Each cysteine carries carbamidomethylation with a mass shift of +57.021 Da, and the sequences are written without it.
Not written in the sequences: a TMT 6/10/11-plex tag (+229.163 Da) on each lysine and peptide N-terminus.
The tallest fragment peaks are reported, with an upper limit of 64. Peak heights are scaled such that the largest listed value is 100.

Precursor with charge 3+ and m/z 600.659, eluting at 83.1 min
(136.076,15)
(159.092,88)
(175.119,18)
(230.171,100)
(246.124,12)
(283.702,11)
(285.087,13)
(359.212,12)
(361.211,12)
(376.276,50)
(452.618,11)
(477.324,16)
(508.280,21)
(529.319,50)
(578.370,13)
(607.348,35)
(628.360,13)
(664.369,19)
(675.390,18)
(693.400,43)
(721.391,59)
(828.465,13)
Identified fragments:
imm W 159.092
tag ion 230.171
b1 361.211
y1 376.276
y2 477.324
b2 508.280
y3 578.370
b3 607.348
b4 664.369
y4-H2O 675.390
y4 693.400
b5 721.391
Top candidate: MFVGGLSWDTTK
Reliability: 99%
Other contenders: none in contention
Modified residues: only the fixed ones; Elemental formula: C77[13C]8H132N16[15N]2O22S; Bonds covered: 9 of 11; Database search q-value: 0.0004; Protein's organism: Danio rerio; Stretches of unproven order: L6-W8

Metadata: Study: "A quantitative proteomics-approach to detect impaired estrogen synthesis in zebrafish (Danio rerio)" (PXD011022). The sample comes from Danio rerio. Conditions of this sample: material: testis; time: 21 days exposure. Digestion was done with trypsin. MS/MS acquired on Q Exactive.